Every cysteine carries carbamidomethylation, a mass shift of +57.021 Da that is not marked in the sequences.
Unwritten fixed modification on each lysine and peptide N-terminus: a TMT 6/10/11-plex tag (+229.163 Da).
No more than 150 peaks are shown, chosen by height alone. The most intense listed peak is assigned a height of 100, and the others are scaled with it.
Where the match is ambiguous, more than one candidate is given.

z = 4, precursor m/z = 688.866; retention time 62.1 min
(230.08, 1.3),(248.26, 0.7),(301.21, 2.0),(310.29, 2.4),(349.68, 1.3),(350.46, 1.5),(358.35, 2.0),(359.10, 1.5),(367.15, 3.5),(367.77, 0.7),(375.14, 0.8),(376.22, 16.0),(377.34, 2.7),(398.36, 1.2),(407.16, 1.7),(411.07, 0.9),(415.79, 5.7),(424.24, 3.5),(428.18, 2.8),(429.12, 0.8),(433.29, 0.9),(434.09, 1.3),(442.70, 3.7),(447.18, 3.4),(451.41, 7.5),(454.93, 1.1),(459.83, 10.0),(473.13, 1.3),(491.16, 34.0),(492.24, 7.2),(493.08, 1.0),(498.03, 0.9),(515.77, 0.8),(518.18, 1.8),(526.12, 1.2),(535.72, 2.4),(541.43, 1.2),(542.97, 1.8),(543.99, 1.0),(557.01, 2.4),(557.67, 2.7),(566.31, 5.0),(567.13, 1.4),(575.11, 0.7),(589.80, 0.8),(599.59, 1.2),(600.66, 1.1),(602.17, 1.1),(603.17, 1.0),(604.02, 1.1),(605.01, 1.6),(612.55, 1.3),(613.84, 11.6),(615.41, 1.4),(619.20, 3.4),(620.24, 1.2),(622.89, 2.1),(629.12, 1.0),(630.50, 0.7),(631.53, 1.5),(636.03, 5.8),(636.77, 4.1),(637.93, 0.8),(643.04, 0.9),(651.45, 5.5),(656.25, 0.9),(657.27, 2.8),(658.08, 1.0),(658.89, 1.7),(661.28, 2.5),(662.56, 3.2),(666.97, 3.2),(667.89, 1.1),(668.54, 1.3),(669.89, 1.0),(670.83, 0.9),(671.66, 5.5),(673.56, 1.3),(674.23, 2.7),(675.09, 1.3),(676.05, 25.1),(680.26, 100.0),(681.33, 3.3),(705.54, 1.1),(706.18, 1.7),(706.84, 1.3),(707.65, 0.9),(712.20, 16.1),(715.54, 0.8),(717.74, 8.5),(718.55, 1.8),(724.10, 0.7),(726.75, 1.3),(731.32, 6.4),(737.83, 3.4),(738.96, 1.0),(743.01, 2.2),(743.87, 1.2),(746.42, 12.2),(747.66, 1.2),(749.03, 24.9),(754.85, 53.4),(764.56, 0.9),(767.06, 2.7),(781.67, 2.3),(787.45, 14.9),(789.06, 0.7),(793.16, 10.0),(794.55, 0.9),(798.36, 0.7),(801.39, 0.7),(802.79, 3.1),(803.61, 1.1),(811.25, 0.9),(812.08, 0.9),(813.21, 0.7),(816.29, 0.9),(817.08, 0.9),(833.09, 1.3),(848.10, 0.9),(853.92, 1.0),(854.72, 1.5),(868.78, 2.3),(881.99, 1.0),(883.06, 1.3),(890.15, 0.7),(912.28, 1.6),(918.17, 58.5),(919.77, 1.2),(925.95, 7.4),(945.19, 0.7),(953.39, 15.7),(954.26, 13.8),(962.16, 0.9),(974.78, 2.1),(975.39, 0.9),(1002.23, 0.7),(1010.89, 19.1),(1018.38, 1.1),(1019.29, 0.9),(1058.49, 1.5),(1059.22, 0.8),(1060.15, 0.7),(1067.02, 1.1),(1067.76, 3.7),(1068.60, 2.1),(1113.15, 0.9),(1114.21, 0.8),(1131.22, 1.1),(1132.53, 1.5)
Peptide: QTIGN[-17.0265]SCGTIGLIHAVANNQDK, probability 0.45; alternatively Q[-17.0265]TIGNSCGTIGLIHAVANNQDK, probability 0.20; alternatively something else, probability 0.35
The site of the modification is ambiguous.
Observed mass: 2751.435 Da
Peaks accounted for for the leading candidate: {"918.17": "b16++ or y6", "754.85": "y12++", "491.16": "y2", "1010.89": "b18++", "376.22": "y1", "953.39": "b17++", "746.42": "y12-NH3++ or y12-H2O++", "459.83": "y6++", "717.74": "y11-H2O++ or y11-NH3++", "492.24": "y2 13C", "651.45": "b11++", "367.15": "y4++", "424.24": "y5++", "619.20": "y3", "377.34": "y1 13C", "620.24": "y3 13C"}

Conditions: Species sampled: Mus musculus. Digest: trypsin. MS2 fragmentation method: CID. Fragment masses are of low resolution, good to about 0.5 m/z.